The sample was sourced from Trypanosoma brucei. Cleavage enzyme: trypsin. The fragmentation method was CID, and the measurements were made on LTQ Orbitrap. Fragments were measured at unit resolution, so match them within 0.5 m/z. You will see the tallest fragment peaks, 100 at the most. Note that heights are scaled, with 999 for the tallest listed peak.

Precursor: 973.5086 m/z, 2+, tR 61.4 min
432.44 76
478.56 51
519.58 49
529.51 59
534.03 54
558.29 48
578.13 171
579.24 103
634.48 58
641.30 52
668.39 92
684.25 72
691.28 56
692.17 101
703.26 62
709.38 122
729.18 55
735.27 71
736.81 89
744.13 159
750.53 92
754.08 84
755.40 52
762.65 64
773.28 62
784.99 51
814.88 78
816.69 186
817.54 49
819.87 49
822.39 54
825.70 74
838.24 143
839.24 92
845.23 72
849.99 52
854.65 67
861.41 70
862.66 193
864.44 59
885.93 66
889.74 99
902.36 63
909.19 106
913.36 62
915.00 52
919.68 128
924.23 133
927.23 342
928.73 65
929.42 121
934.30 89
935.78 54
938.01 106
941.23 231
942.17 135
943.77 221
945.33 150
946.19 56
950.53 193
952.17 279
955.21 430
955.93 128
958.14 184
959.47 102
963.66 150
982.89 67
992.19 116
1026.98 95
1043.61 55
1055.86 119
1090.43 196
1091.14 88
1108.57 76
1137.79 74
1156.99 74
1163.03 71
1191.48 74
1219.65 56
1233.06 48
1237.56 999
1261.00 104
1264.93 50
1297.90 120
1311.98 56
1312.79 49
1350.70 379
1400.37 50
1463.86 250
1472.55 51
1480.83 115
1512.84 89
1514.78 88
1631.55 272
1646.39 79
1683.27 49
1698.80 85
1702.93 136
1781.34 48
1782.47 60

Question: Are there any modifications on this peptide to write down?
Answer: Negative.

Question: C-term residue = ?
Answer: Lysine [K].

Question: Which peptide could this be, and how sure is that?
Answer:
1. ENAPAIIFIDEVDSIATK [0.99]

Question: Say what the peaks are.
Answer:
  432.44 y4
  578.13 b6-H2O
  634.48 y6
  691.28 b7-H2O
  692.17 b7-NH3
  709.38 b7
  816.69 y15++
  838.24 b8-H2O
  839.24 b8-H2O 13C
  862.66 y8
  909.19 y17++
  959.47 y9-H2O
  1090.43 y10
  1219.65 y11-H2O
  1237.56 y11
  1350.70 y12
  1463.86 y13
  1514.78 b14
  1698.80 b16
  1702.93 y16